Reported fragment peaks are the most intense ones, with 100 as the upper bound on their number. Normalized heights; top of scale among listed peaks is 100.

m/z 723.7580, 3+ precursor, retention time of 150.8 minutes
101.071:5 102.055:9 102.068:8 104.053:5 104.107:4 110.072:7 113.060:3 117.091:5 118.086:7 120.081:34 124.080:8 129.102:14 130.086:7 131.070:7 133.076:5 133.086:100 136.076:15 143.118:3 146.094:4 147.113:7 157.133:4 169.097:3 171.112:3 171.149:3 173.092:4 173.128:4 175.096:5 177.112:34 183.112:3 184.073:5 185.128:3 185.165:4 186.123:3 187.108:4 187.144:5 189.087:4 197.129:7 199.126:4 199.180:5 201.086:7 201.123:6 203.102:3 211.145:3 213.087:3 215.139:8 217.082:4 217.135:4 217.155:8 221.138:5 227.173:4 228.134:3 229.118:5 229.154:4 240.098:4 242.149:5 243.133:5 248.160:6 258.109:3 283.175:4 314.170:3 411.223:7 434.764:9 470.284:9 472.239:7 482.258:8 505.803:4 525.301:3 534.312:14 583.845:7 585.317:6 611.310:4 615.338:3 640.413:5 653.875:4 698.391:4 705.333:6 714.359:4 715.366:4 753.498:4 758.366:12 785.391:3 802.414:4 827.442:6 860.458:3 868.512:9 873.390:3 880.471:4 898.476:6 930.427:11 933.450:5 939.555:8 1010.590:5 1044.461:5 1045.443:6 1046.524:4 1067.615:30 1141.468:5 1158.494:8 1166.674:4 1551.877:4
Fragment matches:
118.09: y1 +V
217.16: y2 +V
640.41: b6
753.50: b7 +L
868.51: b8 +D
434.76: b8^2+
939.56: b9 +A
470.28: b9^2+
1010.59: b10 +A
505.80: b10^2+
1067.62: b11 +G
534.31: b11^2+
1166.67: b12 +V
583.85: b12^2+
525.30: b11-18^2+
653.88: b14-18^2+
171.15: a2
102.06: E immonium
Interpretation: VVRTALLDAAGVASLLTTAEVV, 90%
Intensity explained: 20%
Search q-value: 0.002
Protein match: 60 kDa heat shock protein, mitochondrial (HSPD1, P10809)
Residues: 524-545
Termini: one end was not made by the enzyme

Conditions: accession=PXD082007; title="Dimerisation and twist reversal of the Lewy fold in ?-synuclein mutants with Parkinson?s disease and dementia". The sample was obtained from Homo sapiens. Conditions of this sample: material: brain; extract: sarkosyl-insoluble fraction; method: label-free LC-MS/MS, Q Exactive Plus. The protease here was trypsin. Fragmentation technique: HCD.